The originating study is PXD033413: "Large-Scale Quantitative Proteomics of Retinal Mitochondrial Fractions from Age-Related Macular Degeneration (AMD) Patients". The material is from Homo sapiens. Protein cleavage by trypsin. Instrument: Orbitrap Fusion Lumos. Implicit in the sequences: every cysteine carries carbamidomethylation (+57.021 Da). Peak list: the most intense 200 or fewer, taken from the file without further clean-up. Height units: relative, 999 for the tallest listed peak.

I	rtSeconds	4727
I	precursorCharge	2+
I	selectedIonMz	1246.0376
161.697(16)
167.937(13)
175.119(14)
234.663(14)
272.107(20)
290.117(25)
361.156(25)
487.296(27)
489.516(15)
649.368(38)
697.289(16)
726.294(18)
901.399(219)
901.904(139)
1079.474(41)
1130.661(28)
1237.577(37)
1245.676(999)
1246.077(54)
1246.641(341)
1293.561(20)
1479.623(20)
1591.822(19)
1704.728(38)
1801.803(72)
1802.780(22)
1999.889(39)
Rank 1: MSAMAPTPPQGEVDADCMDVNVR
Conf.: high, 90%
Other candidates: none in contention
Mods: only the fixed ones; Chemical formula: C100H163N29O37S4; Monoisotopic mass: 2490.0648 Da; Share of listed intensity explained: 30%; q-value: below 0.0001; From protein: Neurogenic locus notch homolog protein 1 (NOTCH1, P46531); Position in protein: 1855-1877; Protein's organism: Homo sapiens
Labelled peaks: 175.119 y1; 487.296 y4; 1079.474 y9; 1293.561 y11; 1479.623 y13; 1704.728 y15; 1801.803 y16; 901.399 y16^2; 1999.889 y18; 290.117 b3; 272.107 b3-H2O; 361.156 internal SAMA; 901.904 y16^2 isotope